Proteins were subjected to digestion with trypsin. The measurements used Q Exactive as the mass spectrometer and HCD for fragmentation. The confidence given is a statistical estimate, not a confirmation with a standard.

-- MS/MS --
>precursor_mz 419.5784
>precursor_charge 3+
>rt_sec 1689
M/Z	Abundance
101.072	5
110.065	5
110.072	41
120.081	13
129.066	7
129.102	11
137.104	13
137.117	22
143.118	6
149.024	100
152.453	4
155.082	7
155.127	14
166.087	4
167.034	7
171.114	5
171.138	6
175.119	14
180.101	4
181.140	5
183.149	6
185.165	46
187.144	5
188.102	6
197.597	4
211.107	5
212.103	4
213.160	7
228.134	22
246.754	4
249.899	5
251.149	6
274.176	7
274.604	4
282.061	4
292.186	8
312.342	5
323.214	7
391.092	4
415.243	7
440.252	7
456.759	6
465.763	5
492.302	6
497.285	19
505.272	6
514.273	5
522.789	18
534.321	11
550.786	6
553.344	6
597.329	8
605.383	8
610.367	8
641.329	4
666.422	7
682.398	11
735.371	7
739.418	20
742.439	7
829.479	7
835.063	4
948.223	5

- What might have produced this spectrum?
  VINTSHLSIHK[+8.0142]
How sure: confident

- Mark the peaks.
  110.072 immonium H; 137.117 y1-H2O; 155.127 y1; 185.165 a2; 213.160 b2; 274.176 y2-H2O; 292.186 y2; 415.243 y7^2; 456.759 y8-H2O^2; 465.763 y8^2; 492.302 y4; 514.273 y9-NH3^2; 522.789 y9^2; 605.383 y5; 742.439 y6; 829.479 y7

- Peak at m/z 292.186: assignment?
  That peak, m/z 292.186, is y2: the last 2 residues (HK), charge 1+.

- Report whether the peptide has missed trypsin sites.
  No missed sites.

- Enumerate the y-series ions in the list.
  y1, y2, y4, y5, y6, y7, y8 and y9.

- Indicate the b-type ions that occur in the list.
  b2.